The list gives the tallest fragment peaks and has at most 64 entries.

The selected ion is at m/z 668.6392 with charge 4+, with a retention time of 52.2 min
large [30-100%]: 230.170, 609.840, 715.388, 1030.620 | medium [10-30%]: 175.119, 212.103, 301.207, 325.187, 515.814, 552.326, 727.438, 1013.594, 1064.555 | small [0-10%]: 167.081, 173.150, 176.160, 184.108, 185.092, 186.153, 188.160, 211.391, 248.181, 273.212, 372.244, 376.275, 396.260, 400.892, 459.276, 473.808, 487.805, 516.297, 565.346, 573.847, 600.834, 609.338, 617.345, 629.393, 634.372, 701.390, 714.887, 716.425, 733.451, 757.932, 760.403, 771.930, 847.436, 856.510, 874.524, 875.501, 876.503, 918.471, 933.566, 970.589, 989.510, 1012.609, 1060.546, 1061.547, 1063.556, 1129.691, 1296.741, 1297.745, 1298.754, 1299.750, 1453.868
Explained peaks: y(1) +R (175.119), y(4) +SNK(+229.16) (733.451), y(6) +SI (933.566), y(7) +P (1030.620), y(7)++ (515.814), y(8) +V (1129.691), y(8)++ (565.346), y(11) +PNL (1453.868), y(11)++ (727.438), b(1) +(+229.16)-A (301.207), b(2) +A (372.244), b(3) +S (459.276), b(4) +G (516.297), b(5) +T (617.345), b(6)++ +K(+229.16) (487.805), b(7)++ +E (552.326), b(8)++ +D (609.840), b(10)++ +PN (715.388), b(11)++ +L (771.930), y(3)-NH3 (629.393), y(4)-NH3 (716.425), y(7)-H2O (1012.609), y(7)-NH3 (1013.594), b(8)-H2O++ (600.834), a(1) (273.212), internal PS-H2O (167.081), internal PN-CO (184.108), internal PS (185.092), internal PN (212.103), internal PNL (325.187), internal PSISNK(+229.16) (856.510), cleaved tag (230.170)
Top hit: (+229.16)-AASGTK(+229.16)EDPNLVPSISNK(+229.16)R
Confidence in the match: 0.99
Alternative assignments: none
Molecular formula: C107[13C]12H202N29[15N]3O36; Precursor mass error: +0.1 ppm; Explained intensity: 75%; Bond coverage: 14 of 18; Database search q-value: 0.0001

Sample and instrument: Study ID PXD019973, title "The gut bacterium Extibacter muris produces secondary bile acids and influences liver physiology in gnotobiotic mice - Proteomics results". Source species: Mus musculus. Protease: trypsin. MS used: Q Exactive HF.